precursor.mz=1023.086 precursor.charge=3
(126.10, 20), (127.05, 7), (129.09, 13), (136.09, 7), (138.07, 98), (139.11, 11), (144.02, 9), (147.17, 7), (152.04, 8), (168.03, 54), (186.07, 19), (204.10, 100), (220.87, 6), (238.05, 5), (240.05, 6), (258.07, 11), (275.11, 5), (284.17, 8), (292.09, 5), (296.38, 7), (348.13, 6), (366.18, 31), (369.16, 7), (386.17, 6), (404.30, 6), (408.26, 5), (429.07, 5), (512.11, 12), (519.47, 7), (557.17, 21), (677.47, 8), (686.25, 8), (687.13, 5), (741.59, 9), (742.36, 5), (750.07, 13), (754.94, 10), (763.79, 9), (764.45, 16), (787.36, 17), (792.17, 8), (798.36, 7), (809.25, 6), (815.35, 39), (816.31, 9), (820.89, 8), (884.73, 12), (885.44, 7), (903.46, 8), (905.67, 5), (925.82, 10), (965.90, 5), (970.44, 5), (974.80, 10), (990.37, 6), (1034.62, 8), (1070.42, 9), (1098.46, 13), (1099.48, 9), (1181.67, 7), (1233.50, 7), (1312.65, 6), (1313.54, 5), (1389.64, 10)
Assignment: RGGGGGDEEPGEYQHIQT[+79.9663]ESPESADEQK (low) or RGGGGGDEEPGEYQHIQTES[+79.9663]PESADEQK (low)
Protein: A-kinase anchor protein 12 (Akap12, Q9WTQ5)
Protein's organism: Mus musculus
Precursor neutral mass: 3066.236 Da
Annotation (best match):
(126.10, 20) ?, (127.05, 7) ?, (129.09, 13) a1 or y1-18, (136.09, 7) ?, (138.07, 98) y2^2, (139.11, 11) ?, (144.02, 9) ?, (147.17, 7) y1, (152.04, 8) ?, (168.03, 54) ?, (186.07, 19) a2, (204.10, 100) ?, (220.87, 6) ?, (238.05, 5) ?, (240.05, 6) ?, (258.07, 11) y2-17, (275.11, 5) y2, (284.17, 8) ?, (292.09, 5) ?, (296.38, 7) ?, (348.13, 6) ?, (366.18, 31) ?, (369.16, 7) ?, (386.17, 6) y3-18, (404.30, 6) y3, (408.26, 5) b9^2, (429.07, 5) ?, (512.11, 12) ?, (519.47, 7) ?, (557.17, 21) b7, (677.47, 8) y6, (686.25, 8) b8, (687.13, 5) b8+i, (741.59, 9) ?, (742.36, 5) ?, (750.07, 13) ?, (754.94, 10) b15-18^2 or b21^3, (763.79, 9) b15^2, (764.45, 16) ?, (787.36, 17) a9, (792.17, 8) ?, (798.36, 7) b9-17, (809.25, 6) ?, (815.35, 39) b9, (816.31, 9) b9+i, (820.89, 8) ?, (884.73, 12) b17^2, (885.44, 7) y8-18, (903.46, 8) y8, (905.67, 5) ?, (925.82, 10) b18-98^2 or b26-18^3, (965.90, 5) ?, (970.44, 5) ?, (974.80, 10) b18^2 or b27^3, (990.37, 6) ?, (1034.62, 8) ?, (1070.42, 9) ?, (1098.46, 13) b12, (1099.48, 9) b12+i, (1181.67, 7) ?, (1233.50, 7) a13, (1312.65, 6) ?, (1313.54, 5) ?, (1389.64, 10) b14

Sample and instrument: Derived from Mus musculus. Recorded on Orbitrap Fusion Lumos. Fragment masses are of low resolution, good to about 0.5 m/z.